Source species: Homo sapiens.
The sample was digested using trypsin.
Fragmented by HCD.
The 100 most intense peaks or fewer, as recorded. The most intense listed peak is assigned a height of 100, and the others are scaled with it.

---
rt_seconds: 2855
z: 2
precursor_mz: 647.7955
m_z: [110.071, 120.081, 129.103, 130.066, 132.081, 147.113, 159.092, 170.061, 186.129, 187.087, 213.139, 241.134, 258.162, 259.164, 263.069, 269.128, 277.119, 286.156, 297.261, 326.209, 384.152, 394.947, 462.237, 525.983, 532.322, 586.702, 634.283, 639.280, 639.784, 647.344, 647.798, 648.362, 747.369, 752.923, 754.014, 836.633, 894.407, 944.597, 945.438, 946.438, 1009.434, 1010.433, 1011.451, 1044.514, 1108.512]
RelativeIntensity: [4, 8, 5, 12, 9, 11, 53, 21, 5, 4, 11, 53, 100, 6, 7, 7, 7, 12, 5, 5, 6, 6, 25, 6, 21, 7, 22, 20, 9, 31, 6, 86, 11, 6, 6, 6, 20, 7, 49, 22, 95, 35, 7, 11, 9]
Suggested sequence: WVDM[Oxidation]LGDWEK (0.99)
Calculated mass: 1293.5700 Da
Precursor neutral mass: 1293.576 Da
Interpreted peaks:
y1: 147.113
y3: 462.237
y5: 634.283
y6: 747.369
y7: 894.407
y8: 1009.434
y9: 1108.512
b2: 286.156
y1-H2O: 129.103
y8-CH4SO: 945.438
a2: 258.162
precursor-NH3²⁺: 639.280
precursor²⁺: 647.798
internal-DM[Oxidation]: 263.069
immonium W: 159.092
a2 13C: 259.164
precursor-NH3²⁺ 13C: 639.784
y8-CH4SO 13C: 946.438
y8 13C: 1010.433